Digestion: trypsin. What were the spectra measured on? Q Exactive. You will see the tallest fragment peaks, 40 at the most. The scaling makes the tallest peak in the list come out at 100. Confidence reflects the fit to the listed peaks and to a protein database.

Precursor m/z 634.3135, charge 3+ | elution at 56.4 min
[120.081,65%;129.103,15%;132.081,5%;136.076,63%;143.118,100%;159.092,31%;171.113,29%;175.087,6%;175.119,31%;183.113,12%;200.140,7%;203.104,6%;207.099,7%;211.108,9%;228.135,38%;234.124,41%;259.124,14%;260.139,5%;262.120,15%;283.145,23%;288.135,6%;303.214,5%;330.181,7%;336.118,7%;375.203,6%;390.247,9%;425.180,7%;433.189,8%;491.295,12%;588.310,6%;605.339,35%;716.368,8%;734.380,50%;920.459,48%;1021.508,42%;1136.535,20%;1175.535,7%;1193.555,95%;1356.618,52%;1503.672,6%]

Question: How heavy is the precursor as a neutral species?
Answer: The neutral mass is 1899.919 Da, from (m/z − 1.00728) × 3.

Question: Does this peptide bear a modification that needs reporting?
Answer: No modification to report.

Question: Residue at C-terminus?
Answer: Arginine (R)

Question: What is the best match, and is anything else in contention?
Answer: GILNFYGDTWENTSKR
Assignment confidence: 99%

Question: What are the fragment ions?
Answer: F immonium (120.081) | Y immonium (136.076) | a_2 (143.118) | W immonium (159.092) | b_2 (171.113) | y_1 (175.119) | LN-CO internal (200.140) | LN internal (228.135) | NF-CO internal (234.124) | TW-CO internal (260.139) | NF internal (262.120) | TW internal (288.135) | y_2 (303.214) | YGD internal (336.118) | LNF internal (375.203) | y_3 (390.247) | NFY internal (425.180) | y_4 (491.295) | y_5-NH3 (588.310) | y_5 (605.339) | y_6-H2O (716.368) | y_6 (734.380) | y_7 (920.459) | y_8 (1021.508) | y_9 (1136.535) | y_10-H2O (1175.535) | y_10 (1193.555) | y_11 (1356.618)

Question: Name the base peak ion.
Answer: For m/z 143.118, the assignment is a_2: the first 2 residues (GI), charge 1+, minus CO.

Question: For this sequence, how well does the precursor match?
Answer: Since the calculated m/z is 634.3111, the error works out to +3.8 ppm.